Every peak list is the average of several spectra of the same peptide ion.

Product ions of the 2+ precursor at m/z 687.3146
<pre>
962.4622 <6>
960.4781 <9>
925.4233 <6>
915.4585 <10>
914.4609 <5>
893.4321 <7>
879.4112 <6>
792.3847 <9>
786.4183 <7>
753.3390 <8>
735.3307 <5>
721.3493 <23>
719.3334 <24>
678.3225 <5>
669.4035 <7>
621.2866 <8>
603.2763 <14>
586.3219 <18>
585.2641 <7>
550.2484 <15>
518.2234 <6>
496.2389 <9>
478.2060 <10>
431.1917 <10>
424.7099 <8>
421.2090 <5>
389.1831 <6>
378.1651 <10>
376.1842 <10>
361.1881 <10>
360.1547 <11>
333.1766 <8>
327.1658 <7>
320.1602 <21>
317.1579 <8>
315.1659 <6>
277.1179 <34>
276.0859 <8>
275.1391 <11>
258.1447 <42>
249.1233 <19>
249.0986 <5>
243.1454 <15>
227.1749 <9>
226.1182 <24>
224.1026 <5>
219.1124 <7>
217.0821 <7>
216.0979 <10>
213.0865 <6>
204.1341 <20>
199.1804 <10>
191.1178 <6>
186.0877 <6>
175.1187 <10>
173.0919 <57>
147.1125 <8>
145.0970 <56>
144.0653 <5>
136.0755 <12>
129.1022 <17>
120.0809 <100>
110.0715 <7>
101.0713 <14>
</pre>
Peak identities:
  101.0713 imm Q
  120.0809 imm F
  129.1022 y1-H2O
  136.0755 imm Y
  145.0970 a2
  147.1125 y1
  173.0919 b2
  191.1178 AF-CO internal
  204.1341 y2
  219.1124 AF internal
  249.1233 FE-CO internal
  277.1179 FE internal
  315.1659 y3-H2O
  320.1602 b3
  333.1766 y3
  360.1547 FET-H2O internal
  378.1651 FET internal
  431.1917 b4-H2O
  496.2389 y4
  550.2484 b5
  603.2763 b6-H2O
  621.2866 b6
  735.3307 y6-H2O
  753.3390 y6
  925.4233 y8
Match: TAFETAP[+31.9898]QYEGK (confident)
Mods: dioxidation on P7
Bonds covered: 9 of 11
Species: Escherichia coli

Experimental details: The sample is from Escherichia coli. Ions fragmented via HCD.